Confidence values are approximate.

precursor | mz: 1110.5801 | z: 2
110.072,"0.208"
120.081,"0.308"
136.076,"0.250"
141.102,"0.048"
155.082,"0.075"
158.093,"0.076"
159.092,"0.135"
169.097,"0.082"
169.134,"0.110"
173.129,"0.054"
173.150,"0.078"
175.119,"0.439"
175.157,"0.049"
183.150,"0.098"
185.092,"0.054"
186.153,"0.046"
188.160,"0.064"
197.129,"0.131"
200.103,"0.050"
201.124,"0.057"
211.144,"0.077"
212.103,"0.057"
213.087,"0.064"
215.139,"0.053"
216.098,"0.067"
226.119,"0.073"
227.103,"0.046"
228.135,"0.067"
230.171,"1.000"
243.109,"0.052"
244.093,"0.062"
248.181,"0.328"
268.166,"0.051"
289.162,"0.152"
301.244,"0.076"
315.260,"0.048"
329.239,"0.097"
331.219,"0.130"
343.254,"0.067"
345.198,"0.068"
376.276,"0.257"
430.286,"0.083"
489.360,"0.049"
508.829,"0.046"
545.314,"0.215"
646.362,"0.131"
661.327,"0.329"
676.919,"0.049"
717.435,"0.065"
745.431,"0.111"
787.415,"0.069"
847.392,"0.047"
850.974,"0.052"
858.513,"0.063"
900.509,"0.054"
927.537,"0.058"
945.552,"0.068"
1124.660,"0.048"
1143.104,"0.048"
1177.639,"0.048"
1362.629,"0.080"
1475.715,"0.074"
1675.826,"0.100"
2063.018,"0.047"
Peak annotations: 158.093 (y1-NH3), 159.092 (Imm-W), 175.119 (y1), 230.171 (cleaved tag), 244.093 (internal ADG), 331.219 (b1), 430.286 (b2), 545.314 (b3), 646.362 (b4), 661.327 (y6), 717.435 (a5), 745.431 (b5), 847.392 (y8), 858.513 (b6), 927.537 (b7-H2O), 945.552 (b7), 1362.629 (y12), 1475.715 (y13), 1675.826 (y15)
Putative IDs:
- (tmt)-TVDTVLSWLEADGNLSDR | 90%
Mods: a TMT 6/10/11-plex tag on the N-terminus
Monoisotopic mass: 2219.1273 Da
Error: +8.3 ppm
Cleavages seen: 10 of 17
Measured neutral mass: 2219.146 Da
Residues the ladder does not order: W8-E10, A11-D12, G13-D17

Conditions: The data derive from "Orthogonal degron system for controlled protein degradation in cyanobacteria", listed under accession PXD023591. Derived from Synechococcus elongatus PCC 7942 = FACHB-805. Sample conditions: strain: PCC 7942; method: TMT labelling, nanoLC-MS/MS Q Exactive HF-X, HCD DDA; mixed conditions: uninduced, 2 h induced, 4 h induced degron system (3 replicates each). The digestion used trypsin.